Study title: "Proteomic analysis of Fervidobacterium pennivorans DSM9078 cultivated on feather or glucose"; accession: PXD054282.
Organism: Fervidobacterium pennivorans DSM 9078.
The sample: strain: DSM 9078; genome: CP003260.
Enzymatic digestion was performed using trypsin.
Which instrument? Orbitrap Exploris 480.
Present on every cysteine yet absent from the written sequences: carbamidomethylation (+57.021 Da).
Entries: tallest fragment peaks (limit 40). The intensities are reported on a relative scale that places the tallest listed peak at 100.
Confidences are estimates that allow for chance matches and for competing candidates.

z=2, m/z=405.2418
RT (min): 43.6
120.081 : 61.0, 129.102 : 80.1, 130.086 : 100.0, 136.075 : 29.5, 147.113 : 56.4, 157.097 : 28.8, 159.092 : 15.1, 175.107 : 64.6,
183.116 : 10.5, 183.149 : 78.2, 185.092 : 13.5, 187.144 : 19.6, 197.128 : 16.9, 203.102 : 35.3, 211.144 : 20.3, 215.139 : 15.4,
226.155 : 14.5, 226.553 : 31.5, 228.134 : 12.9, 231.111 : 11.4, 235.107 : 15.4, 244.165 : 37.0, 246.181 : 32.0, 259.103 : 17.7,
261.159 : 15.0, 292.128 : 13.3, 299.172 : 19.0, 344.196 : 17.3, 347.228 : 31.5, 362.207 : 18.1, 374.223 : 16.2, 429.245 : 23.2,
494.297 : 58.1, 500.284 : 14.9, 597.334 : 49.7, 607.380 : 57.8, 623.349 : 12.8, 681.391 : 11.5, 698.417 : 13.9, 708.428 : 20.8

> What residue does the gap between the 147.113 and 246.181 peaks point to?
Gap: 99.068 | Match: valine (V) | Residue mass: 99.068

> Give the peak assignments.
- immonium F, 120.081
- y1-H2O, 129.102
- y1-NH3, 130.086
- y1, 147.113
- a2, 175.107
- b2-H2O, 185.092
- TI-CO internal, 187.144
- TI-H2O internal, 197.128
- b2, 203.102
- TI internal, 215.139
- y2, 246.181
- IF internal, 261.159
- TIF-H2O internal, 344.196
- y3, 347.228
- TIF internal, 362.207
- y4, 494.297
- y5, 607.380
- y6, 708.428

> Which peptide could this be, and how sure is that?
TTIFTVK, probability 99%

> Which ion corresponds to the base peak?
At m/z 130.086 the ion is y1-NH3, which denotes the last residue (K), charge 1+ after loss of ammonia.

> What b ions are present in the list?
b2.

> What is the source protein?
Endoribonuclease L-PSP, putative (Ferpe_0215, H9UA23), residues 74 to 80.